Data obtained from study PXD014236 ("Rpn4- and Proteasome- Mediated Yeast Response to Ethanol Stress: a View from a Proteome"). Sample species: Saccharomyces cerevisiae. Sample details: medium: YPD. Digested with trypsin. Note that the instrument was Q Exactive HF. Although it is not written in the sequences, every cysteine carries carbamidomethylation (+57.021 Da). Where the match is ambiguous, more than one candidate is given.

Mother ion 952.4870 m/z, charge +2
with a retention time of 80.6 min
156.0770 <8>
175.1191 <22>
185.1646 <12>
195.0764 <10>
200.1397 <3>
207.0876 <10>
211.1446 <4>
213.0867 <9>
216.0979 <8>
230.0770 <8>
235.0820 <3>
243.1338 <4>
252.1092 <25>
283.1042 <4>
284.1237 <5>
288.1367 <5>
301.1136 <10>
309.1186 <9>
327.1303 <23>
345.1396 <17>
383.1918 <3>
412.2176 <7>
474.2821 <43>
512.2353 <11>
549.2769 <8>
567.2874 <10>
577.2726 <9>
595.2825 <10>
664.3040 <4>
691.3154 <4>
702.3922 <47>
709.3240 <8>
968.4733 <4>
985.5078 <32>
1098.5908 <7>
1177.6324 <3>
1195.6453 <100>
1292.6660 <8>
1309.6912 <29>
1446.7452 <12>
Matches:
* ETNIHNPLPADLDWIR (near certain, 99%)
Calculated mass: 1902.9588 Da | Bonds covered: 9 of 15 | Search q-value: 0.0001 | From protein: Putative oxidoreductase TDA3 (TDA3, P38758) | Location: 219-234
Peak labels:
mz,ion
175.1191,y1
211.1446,internal-PL
213.0867,b2-H2O
216.0979,internal-TN
252.1092,internal-HN
284.1237,internal-PAD
327.1303,b3-H2O
345.1396,b3
474.2821,y3
512.2353,internal-PADLD
567.2874,a5
577.2726,b5-H2O
595.2825,b5
691.3154,b6-H2O
702.3922,y5
709.3240,b6
968.4733,y8-NH3
985.5078,y8
1098.5908,y9
1177.6324,y10-H2O
1195.6453,y10
1292.6660,y11-NH3
1309.6912,y11
1446.7452,y12